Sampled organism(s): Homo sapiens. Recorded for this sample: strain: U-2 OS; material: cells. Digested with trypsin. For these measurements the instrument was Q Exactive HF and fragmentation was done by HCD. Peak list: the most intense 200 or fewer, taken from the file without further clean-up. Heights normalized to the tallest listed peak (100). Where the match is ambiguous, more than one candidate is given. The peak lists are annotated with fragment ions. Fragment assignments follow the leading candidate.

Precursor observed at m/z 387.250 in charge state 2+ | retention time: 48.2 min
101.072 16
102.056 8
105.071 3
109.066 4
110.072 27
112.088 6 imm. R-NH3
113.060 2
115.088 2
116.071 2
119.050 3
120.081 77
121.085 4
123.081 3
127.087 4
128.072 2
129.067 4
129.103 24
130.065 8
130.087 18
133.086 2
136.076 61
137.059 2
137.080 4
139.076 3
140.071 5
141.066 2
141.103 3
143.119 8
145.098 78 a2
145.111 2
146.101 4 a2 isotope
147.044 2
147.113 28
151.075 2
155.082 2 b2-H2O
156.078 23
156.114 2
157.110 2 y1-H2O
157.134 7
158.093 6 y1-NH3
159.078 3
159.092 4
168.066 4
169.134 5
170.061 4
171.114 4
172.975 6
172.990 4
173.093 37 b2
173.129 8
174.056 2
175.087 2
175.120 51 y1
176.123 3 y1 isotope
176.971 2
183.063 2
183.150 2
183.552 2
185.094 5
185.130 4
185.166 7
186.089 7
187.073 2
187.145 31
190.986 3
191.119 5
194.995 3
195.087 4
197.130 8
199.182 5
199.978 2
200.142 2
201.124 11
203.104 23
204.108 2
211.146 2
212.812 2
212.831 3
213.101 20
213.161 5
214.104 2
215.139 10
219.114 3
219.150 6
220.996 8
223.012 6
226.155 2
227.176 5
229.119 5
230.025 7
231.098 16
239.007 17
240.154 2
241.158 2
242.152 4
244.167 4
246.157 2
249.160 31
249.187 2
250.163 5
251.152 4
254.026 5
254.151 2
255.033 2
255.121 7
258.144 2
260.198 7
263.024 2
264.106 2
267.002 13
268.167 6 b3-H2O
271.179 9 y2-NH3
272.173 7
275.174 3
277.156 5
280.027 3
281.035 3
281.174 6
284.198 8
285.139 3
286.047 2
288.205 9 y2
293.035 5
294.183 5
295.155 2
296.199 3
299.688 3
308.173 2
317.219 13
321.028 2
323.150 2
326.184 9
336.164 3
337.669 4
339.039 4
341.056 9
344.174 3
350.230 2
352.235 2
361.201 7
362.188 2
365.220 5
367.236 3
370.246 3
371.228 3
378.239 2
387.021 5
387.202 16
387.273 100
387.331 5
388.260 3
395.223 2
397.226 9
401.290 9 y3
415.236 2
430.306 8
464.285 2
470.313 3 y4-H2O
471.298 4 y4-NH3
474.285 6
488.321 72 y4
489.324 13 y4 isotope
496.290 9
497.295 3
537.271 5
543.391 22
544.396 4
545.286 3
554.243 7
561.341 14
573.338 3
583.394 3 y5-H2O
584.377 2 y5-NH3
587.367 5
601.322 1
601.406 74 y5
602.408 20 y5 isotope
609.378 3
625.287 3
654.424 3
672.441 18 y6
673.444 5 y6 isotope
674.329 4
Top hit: TAISLLR
Assignment confidence: 99%
Chemical formula: C34H64N10O10
Calculated monoisotopic mass: 772.4807 Da
Backbone bonds with an ion: 6 of 6
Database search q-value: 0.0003
Source protein: Plakophilin-2 (PKP2, Q99959)
Location: 748-754
Organism: Homo sapiens
Measured neutral mass: 772.485 Da